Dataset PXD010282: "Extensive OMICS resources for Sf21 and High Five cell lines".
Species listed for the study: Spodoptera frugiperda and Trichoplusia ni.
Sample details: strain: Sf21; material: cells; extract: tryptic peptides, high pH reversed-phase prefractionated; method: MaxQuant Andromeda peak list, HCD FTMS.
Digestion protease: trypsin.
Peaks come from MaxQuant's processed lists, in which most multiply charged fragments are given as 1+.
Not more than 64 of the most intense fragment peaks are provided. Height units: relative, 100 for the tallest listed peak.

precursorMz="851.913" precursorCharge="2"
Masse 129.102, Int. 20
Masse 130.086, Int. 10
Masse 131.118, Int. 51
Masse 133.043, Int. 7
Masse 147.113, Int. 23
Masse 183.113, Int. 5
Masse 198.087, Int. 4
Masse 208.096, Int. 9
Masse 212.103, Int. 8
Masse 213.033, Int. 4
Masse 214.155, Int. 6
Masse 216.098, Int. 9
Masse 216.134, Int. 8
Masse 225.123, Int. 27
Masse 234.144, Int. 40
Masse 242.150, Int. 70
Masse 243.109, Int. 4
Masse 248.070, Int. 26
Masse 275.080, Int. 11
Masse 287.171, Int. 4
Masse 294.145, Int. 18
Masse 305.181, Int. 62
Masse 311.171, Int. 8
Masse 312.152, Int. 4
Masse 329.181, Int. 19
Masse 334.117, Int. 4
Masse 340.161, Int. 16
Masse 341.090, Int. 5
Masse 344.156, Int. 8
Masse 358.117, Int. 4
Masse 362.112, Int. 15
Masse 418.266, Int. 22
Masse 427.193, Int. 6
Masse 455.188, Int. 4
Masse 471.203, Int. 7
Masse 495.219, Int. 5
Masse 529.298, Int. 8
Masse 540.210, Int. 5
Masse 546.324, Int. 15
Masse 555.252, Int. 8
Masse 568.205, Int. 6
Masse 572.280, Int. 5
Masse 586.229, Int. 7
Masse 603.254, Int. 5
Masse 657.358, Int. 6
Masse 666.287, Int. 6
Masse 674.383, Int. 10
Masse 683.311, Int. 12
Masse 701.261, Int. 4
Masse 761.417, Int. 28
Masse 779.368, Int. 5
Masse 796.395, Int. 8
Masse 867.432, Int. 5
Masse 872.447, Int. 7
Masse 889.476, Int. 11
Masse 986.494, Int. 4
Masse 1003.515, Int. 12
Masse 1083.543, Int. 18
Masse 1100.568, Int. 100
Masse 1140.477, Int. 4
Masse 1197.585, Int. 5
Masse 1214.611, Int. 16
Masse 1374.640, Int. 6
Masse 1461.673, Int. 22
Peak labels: y1-H2O = 129.102, y1-NH3 = 130.086, immonium C(cam) = 133.043, y1 = 147.113, int(QS-H2O) = 198.087, int(NP) = 212.103, a2 = 214.155, int(QS) = 216.098, y2-H2O = 216.134, b2-NH3 = 225.123, y2 = 234.144, b2 = 242.150, int(NQ) = 243.109, int(SC(+57.02)) = 248.070, int(C(+57.02)N) = 275.080, y3-H2O = 287.171, y3 = 305.181, b3-H2O = 311.171, b3-NH3 = 312.152, b3 = 329.181, int(PNQ) = 340.161, int(QSQ) = 344.156, int(SC(+57.02)N) = 362.112, y4 = 418.266, int(PNQS) = 427.193, b4-H2O = 471.203, y5-NH3 = 529.298, y5 = 546.324, int(PNQSQ) = 555.252, b5-NH3 = 586.229, b5 = 603.254, y6-NH3 = 657.358, y6 = 674.383, int(PNQSQQ) = 683.311, y7 = 761.417, y8-NH3 = 872.447, y8 = 889.476, y9-NH3 = 986.494, y9 = 1003.515, y10-NH3 = 1083.543, y10 = 1100.568, b10-NH3 = 1140.477, y11-NH3 = 1197.585, y11 = 1214.611, y12 = 1374.640, y13 = 1461.673
Rank 1: LQSC(+57.02)NPNQSQQIASK (secure, 99%)
Chemical formula: C68H115N23O26S
Monoisotopic mass: 1701.8104 Da
Bonds covered: 13 of 14
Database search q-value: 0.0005
Observed mass: 1701.811 Da
Residues whose order the peaks leave open: L1-Q2